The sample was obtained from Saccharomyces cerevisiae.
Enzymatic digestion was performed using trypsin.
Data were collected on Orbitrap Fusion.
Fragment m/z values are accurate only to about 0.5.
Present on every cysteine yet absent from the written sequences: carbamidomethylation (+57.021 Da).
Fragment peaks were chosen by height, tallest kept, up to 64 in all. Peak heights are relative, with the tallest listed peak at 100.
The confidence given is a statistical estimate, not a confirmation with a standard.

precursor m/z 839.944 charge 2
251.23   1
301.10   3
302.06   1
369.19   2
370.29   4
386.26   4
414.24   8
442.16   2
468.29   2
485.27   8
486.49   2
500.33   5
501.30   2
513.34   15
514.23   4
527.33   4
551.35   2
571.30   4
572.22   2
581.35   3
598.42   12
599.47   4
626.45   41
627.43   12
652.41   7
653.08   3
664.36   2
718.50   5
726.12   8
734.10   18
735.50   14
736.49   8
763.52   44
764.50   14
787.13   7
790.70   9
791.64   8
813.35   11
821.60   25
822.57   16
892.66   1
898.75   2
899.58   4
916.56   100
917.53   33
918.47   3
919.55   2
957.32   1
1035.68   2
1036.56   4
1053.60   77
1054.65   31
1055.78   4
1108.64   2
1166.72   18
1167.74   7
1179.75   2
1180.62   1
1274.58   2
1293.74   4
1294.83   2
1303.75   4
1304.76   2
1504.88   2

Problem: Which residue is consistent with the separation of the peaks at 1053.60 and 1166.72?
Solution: Delta = 113.12; match: leucine or isoleucine (L/I) (residue mass 113.08).

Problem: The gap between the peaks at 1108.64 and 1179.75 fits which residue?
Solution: The spacing of 71.11 matches alanine (A), whose residue mass is 71.04.

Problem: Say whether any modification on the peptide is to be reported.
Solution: None to report.

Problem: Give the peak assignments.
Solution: 386.26 y3, 500.33 y4, 571.30 y5, 718.50 y6, 916.56 y8, 1053.60 y9, 527.33 y9(2+), 1166.72 y10, 1303.75 y11, 652.41 y11(2+), 734.10 y12(2+), 790.70 y13(2+), 513.34 b4, 626.45 b5, 763.52 b6, 1108.64 b9, 1179.75 b10, 1293.74 b11, 1504.88 b13, 899.58 y8-NH3, 1035.68 y9-H2O, 1036.56 y9-NH3, 485.27 a4, 598.42 a5, 735.50 a6, 501.30 y4+i, 514.23 b4+i, 572.22 y5+i, 627.43 b5+i, 764.50 b6+i, 917.53 y8+i, 1054.65 y9+i, 1167.74 y10+i, 1180.62 b10+i, 1294.83 b11+i, 1304.76 y11+i

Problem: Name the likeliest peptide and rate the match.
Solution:
1) VIYHLHPTFANPNR - 0.99

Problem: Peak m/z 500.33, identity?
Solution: Peak at m/z 500.33, assigned y4: the last 4 residues (NPNR), charge 1+.

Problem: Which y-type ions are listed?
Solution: y3, y4, y5, y6, y8, y9, y10, y11, y12 and y13.

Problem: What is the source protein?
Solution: Transcription initiation factor TFIID subunit 14 (TAF14, P35189), residues 54 to 67.

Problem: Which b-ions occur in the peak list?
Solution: b4, b5, b6, b9, b10, b11 and b13.